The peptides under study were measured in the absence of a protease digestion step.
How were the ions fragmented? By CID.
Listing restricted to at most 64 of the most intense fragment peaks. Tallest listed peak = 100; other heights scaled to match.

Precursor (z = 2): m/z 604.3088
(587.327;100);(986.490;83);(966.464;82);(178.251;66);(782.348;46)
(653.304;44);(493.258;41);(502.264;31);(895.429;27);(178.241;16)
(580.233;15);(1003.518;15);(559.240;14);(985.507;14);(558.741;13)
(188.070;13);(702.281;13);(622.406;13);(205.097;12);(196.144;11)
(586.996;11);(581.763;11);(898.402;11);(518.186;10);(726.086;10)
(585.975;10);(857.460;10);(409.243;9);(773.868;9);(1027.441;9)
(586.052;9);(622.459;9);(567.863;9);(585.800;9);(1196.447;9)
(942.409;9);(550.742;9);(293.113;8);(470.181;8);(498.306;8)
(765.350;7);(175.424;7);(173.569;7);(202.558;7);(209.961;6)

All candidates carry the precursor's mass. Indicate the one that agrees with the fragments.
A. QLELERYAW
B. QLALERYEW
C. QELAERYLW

Answer: B (QLALERYEW).

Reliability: almost certain
Identified fragments: 205.10 -> y1 | 293.11 -> int. YE | 409.24 -> b4-NH3 | 493.26 -> b8-H2O²⁺ | 502.26 -> b8²⁺ | 653.30 -> y4 | 782.35 -> y5 | 895.43 -> y6 | 966.46 -> y7 | 985.51 -> b8-H2O | 986.49 -> b8-NH3 | 1003.52 -> b8